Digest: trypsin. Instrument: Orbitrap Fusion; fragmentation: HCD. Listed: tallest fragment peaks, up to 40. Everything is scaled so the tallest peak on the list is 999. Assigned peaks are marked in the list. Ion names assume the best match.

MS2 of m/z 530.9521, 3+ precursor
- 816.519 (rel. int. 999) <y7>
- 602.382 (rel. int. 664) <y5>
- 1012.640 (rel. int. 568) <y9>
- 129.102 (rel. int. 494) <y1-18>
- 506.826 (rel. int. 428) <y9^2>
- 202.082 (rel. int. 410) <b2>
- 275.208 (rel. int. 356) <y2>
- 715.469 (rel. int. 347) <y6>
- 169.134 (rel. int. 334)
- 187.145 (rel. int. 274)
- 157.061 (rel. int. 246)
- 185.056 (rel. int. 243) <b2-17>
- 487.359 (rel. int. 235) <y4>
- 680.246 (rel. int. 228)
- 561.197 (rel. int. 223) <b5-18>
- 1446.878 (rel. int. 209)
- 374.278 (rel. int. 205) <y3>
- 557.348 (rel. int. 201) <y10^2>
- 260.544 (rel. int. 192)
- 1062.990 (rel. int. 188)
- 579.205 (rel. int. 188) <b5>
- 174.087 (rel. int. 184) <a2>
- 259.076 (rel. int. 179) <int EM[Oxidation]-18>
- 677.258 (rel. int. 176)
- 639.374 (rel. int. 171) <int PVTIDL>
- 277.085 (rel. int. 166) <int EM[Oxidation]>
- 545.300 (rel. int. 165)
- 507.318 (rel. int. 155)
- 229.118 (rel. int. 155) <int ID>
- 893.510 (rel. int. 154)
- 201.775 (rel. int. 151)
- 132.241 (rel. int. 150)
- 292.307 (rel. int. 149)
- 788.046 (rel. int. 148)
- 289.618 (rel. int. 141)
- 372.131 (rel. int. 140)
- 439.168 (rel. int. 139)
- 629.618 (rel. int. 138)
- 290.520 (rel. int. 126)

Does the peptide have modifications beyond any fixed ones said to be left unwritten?
The answer is yes: oxidation on M4.

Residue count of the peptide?
The peptide has 14 residues.

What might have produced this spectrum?
SNEM[Oxidation]TPVTIDLVKK
Probability: 99%
Next best: none

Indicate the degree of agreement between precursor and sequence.
Error +0.6 ppm vs. calculated m/z 530.9518.

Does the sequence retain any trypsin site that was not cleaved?
Missed after K13; count 1.

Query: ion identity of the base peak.
The ion y7 accounts for m/z 816.519: the last 7 residues (TIDLVKK), charge 1+.